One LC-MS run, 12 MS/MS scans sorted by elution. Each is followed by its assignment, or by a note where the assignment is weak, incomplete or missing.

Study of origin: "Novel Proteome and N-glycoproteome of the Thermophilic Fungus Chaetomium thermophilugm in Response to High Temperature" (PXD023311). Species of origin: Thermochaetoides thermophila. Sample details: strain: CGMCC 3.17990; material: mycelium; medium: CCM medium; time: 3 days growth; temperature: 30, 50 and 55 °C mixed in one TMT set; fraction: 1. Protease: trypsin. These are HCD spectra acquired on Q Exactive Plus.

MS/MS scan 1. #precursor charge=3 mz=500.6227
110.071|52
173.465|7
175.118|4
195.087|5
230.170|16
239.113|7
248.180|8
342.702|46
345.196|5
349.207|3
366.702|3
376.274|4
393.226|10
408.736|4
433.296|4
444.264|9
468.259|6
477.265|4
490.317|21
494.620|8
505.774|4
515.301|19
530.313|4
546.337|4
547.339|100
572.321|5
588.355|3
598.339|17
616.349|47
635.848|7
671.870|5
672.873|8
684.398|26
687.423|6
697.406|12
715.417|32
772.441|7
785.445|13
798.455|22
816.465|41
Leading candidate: not identified

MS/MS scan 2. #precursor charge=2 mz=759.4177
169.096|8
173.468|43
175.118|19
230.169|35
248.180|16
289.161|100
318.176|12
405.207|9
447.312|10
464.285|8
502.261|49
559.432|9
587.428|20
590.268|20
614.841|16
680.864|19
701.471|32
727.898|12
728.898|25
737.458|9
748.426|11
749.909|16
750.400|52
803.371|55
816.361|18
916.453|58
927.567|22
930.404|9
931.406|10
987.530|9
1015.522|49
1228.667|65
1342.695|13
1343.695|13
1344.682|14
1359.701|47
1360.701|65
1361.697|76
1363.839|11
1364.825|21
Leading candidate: [TMT6plex]-K[TMT6plex]NPEWDGGR picked at isotope +1
Certainty: 0.98
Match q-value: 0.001
Order not fixed by the main ion series: P3-E4, W5-D6
Fragment ions:
| m/z | ion |
|---|---|
| 175.12 | y1 |
| 230.17 | cleaved tag |
| 289.16 | y3 |
| 464.29 | b4 2+ |
| 559.43 | a1 |
| 587.43 | b1 |
| 590.27 | y5 |
| 614.84 | b6 2+ |
| 701.47 | b2 |
| 749.91 | p-H2O 2+ |
| 750.40 | p-NH3 2+ |
| 816.36 | y7 |
| 927.57 | b4 |
| 930.40 | y8 |
| 931.41 | y8 M+1 |
| 1228.67 | b6 |
| 1342.70 | b8 |
| 1343.70 | b8 M+1 |

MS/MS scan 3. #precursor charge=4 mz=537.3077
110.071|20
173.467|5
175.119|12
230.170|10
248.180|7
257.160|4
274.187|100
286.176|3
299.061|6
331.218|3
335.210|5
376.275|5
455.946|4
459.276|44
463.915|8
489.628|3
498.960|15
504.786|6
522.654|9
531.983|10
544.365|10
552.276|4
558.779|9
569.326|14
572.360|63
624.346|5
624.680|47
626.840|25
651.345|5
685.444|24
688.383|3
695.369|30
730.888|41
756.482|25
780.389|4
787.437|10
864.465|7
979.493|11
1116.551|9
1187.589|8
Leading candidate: [TMT6plex]-TQLIAHDK[TMT6plex]EVYDVR picked at isotope +1
Certainty: 0.99
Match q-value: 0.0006
Order not fixed by the main ion series: Y11-D12
Fragment ions:
| m/z | ion |
|---|---|
| 110.07 | immonium H |
| 175.12 | y1 |
| 230.17 | cleaved tag |
| 257.16 | y2-NH3 |
| 274.19 | y2 |
| 331.22 | b1 |
| 455.95 | b8 3+ |
| 459.28 | b2 |
| 463.92 | y9 3+ |
| 498.96 | b9 3+ |
| 504.79 | b7 2+ |
| 531.98 | b10 3+ |
| 544.37 | a3 |
| 552.28 | y4 |
| 569.33 | y7 2+ |
| 572.36 | b3 |
| 624.68 | b12 3+ |
| 626.84 | y8 2+ |
| 651.35 | y5 |
| 685.44 | b4 |
| 695.37 | y9 2+ |
| 730.89 | y10 2+ |
| 756.48 | b5 |
| 780.39 | y6 |
| 787.44 | y11 2+ |

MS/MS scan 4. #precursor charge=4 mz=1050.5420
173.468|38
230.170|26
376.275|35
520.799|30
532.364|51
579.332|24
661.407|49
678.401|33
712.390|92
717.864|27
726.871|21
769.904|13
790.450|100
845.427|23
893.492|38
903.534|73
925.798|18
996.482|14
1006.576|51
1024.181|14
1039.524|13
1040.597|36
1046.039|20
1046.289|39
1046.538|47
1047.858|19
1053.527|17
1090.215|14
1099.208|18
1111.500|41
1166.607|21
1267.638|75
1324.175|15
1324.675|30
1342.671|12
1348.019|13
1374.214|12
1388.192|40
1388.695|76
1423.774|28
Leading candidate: [TMT6plex]-TTFVNTLC[Carbamidomethyl]GQTVLPHK[TMT6plex]EC[Carbamidomethyl]DDPNTAHLEEGVK[TMT6plex] picked at isotope +1
Certainty: 0.99
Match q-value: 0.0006
Order not fixed by the main ion series: T1-F3, N5-T6, G9-V12, P14-D19, P21-A24, G29-V30
Fragment ions:
| m/z | ion |
|---|---|
| 230.17 | cleaved tag |
| 376.28 | y1 |
| 520.80 | y7 2+ |
| 532.36 | y3 |
| 579.33 | b3 |
| 661.41 | y4 |
| 678.40 | b4 |
| 712.39 | y11 2+ |
| 769.90 | y12 2+ |
| 790.45 | y5 |
| 845.43 | y18 3+ |
| 893.49 | b6 |
| 903.53 | y6 |
| 925.80 | b20 3+ |
| 996.48 | int PHK[TMT6plex]EC[Carbamidomethyl]D |
| 1006.58 | b7 |
| 1040.60 | y7 |
| 1046.04 | p-NH3 4+ |
| 1046.29 | p-NH3 4+ M+1 |
| 1046.54 | p-NH3 4+ M+2 |
| 1053.53 | b24 3+ |
| 1099.21 | b25 3+ |
| 1166.61 | b8 |
| 1267.64 | y18 2+ |
| 1324.18 | y19 2+ |
| 1324.68 | y19 2+ M+1 |
| 1388.19 | b20 2+ |
| 1388.70 | b20 2+ M+1 |
| 1423.77 | y11 |

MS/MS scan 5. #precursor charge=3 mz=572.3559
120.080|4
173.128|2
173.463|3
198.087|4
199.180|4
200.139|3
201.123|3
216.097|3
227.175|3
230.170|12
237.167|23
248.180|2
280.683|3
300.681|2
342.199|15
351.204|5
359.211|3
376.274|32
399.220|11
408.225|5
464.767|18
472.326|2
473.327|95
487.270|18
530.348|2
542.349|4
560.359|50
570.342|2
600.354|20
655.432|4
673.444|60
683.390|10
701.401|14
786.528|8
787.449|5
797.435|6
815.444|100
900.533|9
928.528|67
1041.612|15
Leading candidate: [TMT6plex]-EQLTNLILSPK[TMT6plex] picked at isotope +1
Certainty: 0.99
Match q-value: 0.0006
Order not fixed by the main ion series: none
Fragment ions:
| m/z | ion |
|---|---|
| 173.13 | int LS-CO |
| 198.09 | int TN-H2O |
| 199.18 | int LI-CO |
| 201.12 | int LS |
| 216.10 | int TN |
| 227.18 | int LI |
| 230.17 | cleaved tag |
| 237.17 | y2 2+ |
| 280.68 | y3 2+ |
| 359.21 | b1 |
| 376.27 | y1 |
| 473.33 | y2 |
| 487.27 | b2 |
| 542.35 | y3-H2O |
| 560.36 | y3 |
| 600.35 | b3 |
| 655.43 | y4-H2O |
| 673.44 | y4 |
| 683.39 | b4-H2O |
| 701.40 | b4 |
| 786.53 | y5 |
| 787.45 | a5 |
| 797.44 | b5-H2O |
| 815.44 | b5 |
| 900.53 | a6 |
| 928.53 | b6 |
| 1041.61 | b7 |

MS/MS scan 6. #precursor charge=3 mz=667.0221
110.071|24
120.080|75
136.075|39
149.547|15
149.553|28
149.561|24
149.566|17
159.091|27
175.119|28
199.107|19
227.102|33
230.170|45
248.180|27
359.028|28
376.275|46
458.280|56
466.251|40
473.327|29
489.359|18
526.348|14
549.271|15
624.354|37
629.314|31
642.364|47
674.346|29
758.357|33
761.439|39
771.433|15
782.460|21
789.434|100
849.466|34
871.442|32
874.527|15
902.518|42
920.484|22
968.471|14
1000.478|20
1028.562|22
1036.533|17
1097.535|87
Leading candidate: [TMT6plex]-LDPSFLPEIEYPH[Carbamidomethyl]R
Certainty: 0.75
Not ruled out: another sequence or form 0.25
Fragment ions:
| m/z | ion |
|---|---|
| 110.07 | immonium H |
| 120.08 | immonium F |
| 136.08 | immonium Y |
| 175.12 | y1 |
| 199.11 | int PE-CO |
| 227.10 | int PE |
| 230.17 | cleaved tag |
| 458.28 | b2 |
| 466.25 | y3 |
| 549.27 | y8 2+ |
| 624.35 | b4-H2O |
| 629.31 | y4 |
| 642.36 | b4 |
| 758.36 | y5 |
| 761.44 | a5 |
| 789.43 | b5 |
| 871.44 | y6 |
| 874.53 | a6 |
| 902.52 | b6 |
| 1000.48 | y7 |
| 1097.54 | y8 |

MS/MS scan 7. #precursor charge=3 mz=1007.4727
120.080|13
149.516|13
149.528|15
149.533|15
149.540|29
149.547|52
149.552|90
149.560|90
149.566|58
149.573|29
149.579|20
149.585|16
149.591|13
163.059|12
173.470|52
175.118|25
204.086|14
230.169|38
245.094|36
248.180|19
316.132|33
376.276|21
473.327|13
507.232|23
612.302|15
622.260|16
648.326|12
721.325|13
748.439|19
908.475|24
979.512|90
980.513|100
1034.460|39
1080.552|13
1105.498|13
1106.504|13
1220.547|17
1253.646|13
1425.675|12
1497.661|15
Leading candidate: [TMT6plex]-ILYEC[Carbamidomethyl]APM[Oxidation]AMVFENAGGQAVDSNMR picked at isotope +1
Certainty: 0.75
Not ruled out: [TMT6plex]-ILYEC[Carbamidomethyl]APMAM[Oxidation]VFENAGGQAVDSNMR picked at isotope +1 0.05; [TMT6plex]-ILYEC[Carbamidomethyl]APM[Oxidation]AMVFEN[Deamidated]AGGQAVDSNMR 0.05
Fragment ions for the first candidate:
| m/z | ion |
|---|---|
| 120.08 | immonium F |
| 175.12 | y1 |
| 230.17 | cleaved tag |
| 316.13 | int APM[Oxidation] |
| 507.23 | y4 |
| 622.26 | y5 |
| 721.33 | y6 |
| 748.44 | b4 |
| 908.48 | b5 |
| 979.51 | b6 |
| 980.51 | b6 M+1 |
| 1034.46 | y10 |
| 1105.50 | y11 |
| 1106.50 | y11 M+1 |
| 1425.68 | b10 |

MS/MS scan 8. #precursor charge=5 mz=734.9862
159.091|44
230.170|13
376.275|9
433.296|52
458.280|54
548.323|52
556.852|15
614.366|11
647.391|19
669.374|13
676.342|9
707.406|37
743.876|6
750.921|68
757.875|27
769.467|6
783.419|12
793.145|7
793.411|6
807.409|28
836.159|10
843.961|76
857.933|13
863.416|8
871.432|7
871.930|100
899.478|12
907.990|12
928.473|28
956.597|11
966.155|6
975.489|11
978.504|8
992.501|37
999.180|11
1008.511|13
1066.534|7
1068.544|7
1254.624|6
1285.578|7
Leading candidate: [TMT6plex]-LDPNNPADREYVELQWSWDRPLVVDGK[TMT6plex] picked at isotope +1
Certainty: 0.99
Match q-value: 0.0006
Order not fixed by the main ion series: L1-D2, P3-N4, P6-D8, R9-E10, P21-L22
Fragment ions:
| m/z | ion |
|---|---|
| 159.09 | immonium W |
| 230.17 | cleaved tag |
| 376.28 | y1 |
| 433.30 | y2 |
| 458.28 | b2 |
| 548.32 | y3 |
| 556.85 | y8 2+ |
| 614.37 | y9 2+ |
| 647.39 | y4 |
| 669.37 | b4 |
| 676.34 | b10 2+ |
| 707.41 | y10 2+ |
| 750.92 | y11 2+ |
| 757.88 | b11 2+ |
| 783.42 | b5 |
| 807.41 | b12 2+ |
| 843.96 | y12 2+ |
| 863.42 | b13-NH3 2+ |
| 871.93 | b13 2+ |
| 899.48 | y13-NH3 2+ |
| 907.99 | y13 2+ |
| 928.47 | b14 2+ |
| 956.60 | y7 |
| 975.49 | b22 3+ |
| 992.50 | b15 2+ |
| 1008.51 | b23 3+ |
| 1066.53 | b8 |

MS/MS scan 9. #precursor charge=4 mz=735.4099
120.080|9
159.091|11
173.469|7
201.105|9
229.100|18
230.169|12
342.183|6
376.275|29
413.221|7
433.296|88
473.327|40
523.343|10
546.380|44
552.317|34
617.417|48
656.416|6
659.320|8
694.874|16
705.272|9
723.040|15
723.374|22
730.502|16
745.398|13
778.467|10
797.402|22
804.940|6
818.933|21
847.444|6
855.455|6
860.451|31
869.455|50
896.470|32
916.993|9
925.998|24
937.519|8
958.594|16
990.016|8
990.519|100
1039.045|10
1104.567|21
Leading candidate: [TMT6plex]-AVGEC[Carbamidomethyl]K[TMT6plex]PGMTFTIEPMIALGK[TMT6plex] picked at isotope +1
Certainty: 0.99
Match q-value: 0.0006
Order not fixed by the main ion series: A1-K6, P7-M9
Fragment ions:
| m/z | ion |
|---|---|
| 120.08 | immonium F |
| 201.11 | int PM-CO |
| 229.10 | int PM |
| 230.17 | cleaved tag |
| 342.18 | int PMI |
| 376.28 | y1 |
| 413.22 | int PMIA |
| 433.30 | y2 |
| 546.38 | y3 |
| 552.32 | b6 2+ |
| 617.42 | y4 |
| 694.87 | b9 2+ |
| 730.50 | y5 |
| 745.40 | b10 2+ |
| 818.93 | b11 2+ |
| 860.45 | b12-H2O 2+ |
| 869.46 | b12 2+ |
| 916.99 | b13-H2O 2+ |
| 926.00 | b13 2+ |
| 958.59 | y7 |
| 990.52 | b14 2+ |
| 1039.05 | b15 2+ |
| 1104.57 | b16 2+ |

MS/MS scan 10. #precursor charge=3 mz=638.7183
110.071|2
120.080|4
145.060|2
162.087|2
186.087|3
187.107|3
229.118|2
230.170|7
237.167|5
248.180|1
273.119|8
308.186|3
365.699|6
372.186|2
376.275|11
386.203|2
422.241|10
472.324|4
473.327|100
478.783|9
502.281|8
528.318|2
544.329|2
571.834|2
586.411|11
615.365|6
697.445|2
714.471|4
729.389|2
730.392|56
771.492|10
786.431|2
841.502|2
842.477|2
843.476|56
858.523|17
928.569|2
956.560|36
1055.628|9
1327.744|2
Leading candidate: [TMT6plex]-SNAIDLLVSGQLPK[TMT6plex] picked at isotope +1
Certainty: 0.99
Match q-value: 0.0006
Order not fixed by the main ion series: S1-A3
Fragment ions:
| m/z | ion |
|---|---|
| 145.06 | int SG |
| 186.09 | int NA |
| 187.11 | int VS |
| 229.12 | int ID |
| 230.17 | cleaved tag |
| 237.17 | y2 2+ |
| 273.12 | int SGQ |
| 372.19 | int VSGQ |
| 376.28 | y1 |
| 386.20 | int SGQL |
| 473.33 | y2 |
| 502.28 | b3 |
| 586.41 | y3 |
| 615.37 | b4 |
| 697.45 | y4-NH3 |
| 714.47 | y4 |
| 730.39 | b5 |
| 771.49 | y5 |
| 841.50 | y6-NH3 |
| 843.48 | b6 |
| 858.52 | y6 |
| 928.57 | a7 |
| 956.56 | b7 |
| 1055.63 | b8 |
| 1327.74 | b11 |

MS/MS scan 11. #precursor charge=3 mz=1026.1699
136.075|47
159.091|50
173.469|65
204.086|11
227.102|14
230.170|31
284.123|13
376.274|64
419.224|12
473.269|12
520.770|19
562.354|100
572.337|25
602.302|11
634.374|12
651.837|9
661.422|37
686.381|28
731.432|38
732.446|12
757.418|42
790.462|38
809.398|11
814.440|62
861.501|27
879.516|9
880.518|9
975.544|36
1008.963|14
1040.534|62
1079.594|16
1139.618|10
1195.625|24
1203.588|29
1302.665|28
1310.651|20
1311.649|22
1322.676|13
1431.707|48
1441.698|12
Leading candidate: [TMT6plex]-GWVNAGPEYVEWM[Oxidation]DGYNAEVWK[TMT6plex] picked at isotope +2
Certainty: 0.80
Not ruled out: [TMT6plex]-GWVNAGPEYVEW[Oxidation]MDGYNAEVWK[TMT6plex] picked at isotope +2 0.10
Positional isomers that this scan does not fully resolve.
Fragment ions for the first candidate:
| m/z | ion |
|---|---|
| 136.08 | immonium Y |
| 159.09 | immonium W |
| 227.10 | int PE |
| 230.17 | cleaved tag |
| 284.12 | int GPE |
| 376.27 | y1 |
| 473.27 | b2 |
| 562.35 | y2 |
| 572.34 | b3 |
| 661.42 | y3 |
| 686.38 | b4 |
| 757.42 | b5 |
| 790.46 | y4 |
| 814.44 | b6 |
| 861.50 | y5 |
| 975.54 | y6 |
| 1008.96 | y14-H2O 2+ |
| 1040.53 | b8 |
| 1195.63 | y8 |
| 1203.59 | b9 |
| 1302.67 | b10 |
| 1310.65 | y9 |
| 1311.65 | y9 M+1 |
| 1431.71 | b11 |

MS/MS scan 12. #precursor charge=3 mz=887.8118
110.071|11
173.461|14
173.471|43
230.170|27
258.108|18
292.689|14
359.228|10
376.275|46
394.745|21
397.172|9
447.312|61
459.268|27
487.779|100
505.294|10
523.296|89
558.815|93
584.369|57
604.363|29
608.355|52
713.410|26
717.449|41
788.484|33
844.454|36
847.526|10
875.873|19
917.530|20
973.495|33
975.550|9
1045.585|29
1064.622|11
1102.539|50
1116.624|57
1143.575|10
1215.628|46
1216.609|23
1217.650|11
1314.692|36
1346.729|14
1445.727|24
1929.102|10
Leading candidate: [TMT6plex]-AGFVIAEGAAVMVLEEMEHAK[TMT6plex] picked at isotope +1
Certainty: 0.99
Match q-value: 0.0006
Order not fixed by the main ion series: A1-F3, G8-A9
Fragment ions:
| m/z | ion |
|---|---|
| 110.07 | immonium H |
| 230.17 | cleaved tag |
| 258.11 | int AEG |
| 292.69 | y3 2+ |
| 376.28 | y1 |
| 447.31 | y2 |
| 505.29 | b3 |
| 584.37 | y3 |
| 604.36 | b4 |
| 713.41 | y4 |
| 717.45 | b5 |
| 788.48 | b6 |
| 844.45 | y5 |
| 917.53 | b7 |
| 973.50 | y6 |
| 1045.59 | b9 |
| 1102.54 | y7 |
| 1116.62 | b10 |
| 1143.58 | y19-NH3 2+ |
| 1215.63 | y8 |
| 1314.69 | y9 |
| 1346.73 | b12 |
| 1445.73 | y10 |